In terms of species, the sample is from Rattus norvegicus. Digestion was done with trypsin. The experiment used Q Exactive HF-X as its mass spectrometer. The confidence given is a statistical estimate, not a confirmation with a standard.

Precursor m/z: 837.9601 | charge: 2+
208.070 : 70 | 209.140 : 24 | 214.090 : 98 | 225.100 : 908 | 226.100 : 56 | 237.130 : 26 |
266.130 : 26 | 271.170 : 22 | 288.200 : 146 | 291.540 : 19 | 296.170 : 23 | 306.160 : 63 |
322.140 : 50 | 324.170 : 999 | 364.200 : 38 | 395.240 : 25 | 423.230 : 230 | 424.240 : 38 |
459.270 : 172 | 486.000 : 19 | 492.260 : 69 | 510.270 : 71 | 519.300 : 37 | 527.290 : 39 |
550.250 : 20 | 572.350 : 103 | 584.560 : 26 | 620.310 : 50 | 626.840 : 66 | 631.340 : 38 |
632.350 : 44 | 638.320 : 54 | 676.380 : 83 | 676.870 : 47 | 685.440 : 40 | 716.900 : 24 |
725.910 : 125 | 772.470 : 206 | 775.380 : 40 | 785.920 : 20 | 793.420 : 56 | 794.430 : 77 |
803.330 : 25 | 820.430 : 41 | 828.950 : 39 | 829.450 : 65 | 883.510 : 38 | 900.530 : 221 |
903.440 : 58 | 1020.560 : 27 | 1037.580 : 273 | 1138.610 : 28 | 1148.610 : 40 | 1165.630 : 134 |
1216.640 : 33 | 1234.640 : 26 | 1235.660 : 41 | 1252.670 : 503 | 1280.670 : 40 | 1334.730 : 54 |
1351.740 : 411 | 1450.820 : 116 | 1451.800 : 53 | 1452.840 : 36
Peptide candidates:
  SHVVSQHQSLLGNIR (highly likely, 90%)
Mass error: +5.7 ppm | Intensity explained: 85% | Bond coverage: 12 of 14 | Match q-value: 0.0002 | Measured neutral mass: 1673.906 Da | Residues the ladder does not order: G12-N13, I14-R15
Assigned peaks:
  225.100 b2
  288.200 y2
  296.170 a3
  306.160 b3-H2O
  324.170 b3
  395.240 a4
  423.230 b4
  459.270 y4
  492.260 b5-H2O
  510.270 b5
  519.300 y9 2+
  572.350 y5
  620.310 b6-H2O
  626.840 y11 2+
  638.320 b6
  676.380 y12 2+
  685.440 y6
  716.900 y13-H2O 2+
  725.910 y13 2+
  772.470 y7
  775.380 b7
  785.920 y14-NH3 2+
  794.430 y14 2+
  828.950 p-H2O 2+
  829.450 p-NH3 2+
  883.510 y8-NH3
  900.530 y8
  903.440 b8
  1020.560 y9-NH3
  1037.580 y9
  1148.610 y10-NH3
  1165.630 y10
  1216.640 b11
  1235.660 y11-NH3
  1252.670 y11
  1334.730 y12-NH3
  1351.740 y12
  1450.820 y13